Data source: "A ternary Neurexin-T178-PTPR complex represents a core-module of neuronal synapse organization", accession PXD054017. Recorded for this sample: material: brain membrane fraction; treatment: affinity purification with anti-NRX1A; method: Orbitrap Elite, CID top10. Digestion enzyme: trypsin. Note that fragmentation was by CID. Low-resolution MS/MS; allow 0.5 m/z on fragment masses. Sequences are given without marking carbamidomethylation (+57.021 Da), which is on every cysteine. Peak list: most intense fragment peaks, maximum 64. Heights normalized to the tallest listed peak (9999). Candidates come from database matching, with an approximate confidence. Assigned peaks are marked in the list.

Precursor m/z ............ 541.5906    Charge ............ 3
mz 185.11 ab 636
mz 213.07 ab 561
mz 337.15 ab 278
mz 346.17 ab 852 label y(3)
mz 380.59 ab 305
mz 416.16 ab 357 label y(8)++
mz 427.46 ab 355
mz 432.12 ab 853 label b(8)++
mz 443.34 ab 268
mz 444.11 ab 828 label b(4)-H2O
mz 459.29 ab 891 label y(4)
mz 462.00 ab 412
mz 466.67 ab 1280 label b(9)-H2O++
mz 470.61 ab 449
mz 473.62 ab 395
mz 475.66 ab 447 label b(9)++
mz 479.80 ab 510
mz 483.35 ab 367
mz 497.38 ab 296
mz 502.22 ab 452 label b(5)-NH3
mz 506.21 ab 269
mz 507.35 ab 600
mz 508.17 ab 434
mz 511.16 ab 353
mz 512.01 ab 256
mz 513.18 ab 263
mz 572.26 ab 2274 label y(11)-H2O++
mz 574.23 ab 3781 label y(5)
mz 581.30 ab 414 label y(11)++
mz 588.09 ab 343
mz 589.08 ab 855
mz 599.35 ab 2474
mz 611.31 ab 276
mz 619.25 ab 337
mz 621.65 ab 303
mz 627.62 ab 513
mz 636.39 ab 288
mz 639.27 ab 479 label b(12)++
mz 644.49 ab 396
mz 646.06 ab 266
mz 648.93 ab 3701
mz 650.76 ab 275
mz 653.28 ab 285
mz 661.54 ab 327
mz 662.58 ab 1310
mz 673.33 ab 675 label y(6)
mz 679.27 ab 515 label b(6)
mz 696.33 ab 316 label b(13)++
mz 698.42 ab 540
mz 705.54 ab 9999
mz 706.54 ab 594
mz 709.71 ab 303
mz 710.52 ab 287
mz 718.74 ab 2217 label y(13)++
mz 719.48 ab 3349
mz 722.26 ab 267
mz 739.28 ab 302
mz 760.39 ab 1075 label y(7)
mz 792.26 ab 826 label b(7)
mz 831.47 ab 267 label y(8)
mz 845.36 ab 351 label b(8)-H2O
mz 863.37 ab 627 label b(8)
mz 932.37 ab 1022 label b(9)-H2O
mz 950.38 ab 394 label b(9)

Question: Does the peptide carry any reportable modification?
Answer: Modifications to report: none.

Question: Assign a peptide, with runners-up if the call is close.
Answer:
1. EGFQGCLASVDLNGR: very strong

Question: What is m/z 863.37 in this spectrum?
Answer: The signal at m/z 863.37 is annotated b(8): the first 8 residues (EGFQGCLA), charge 1+.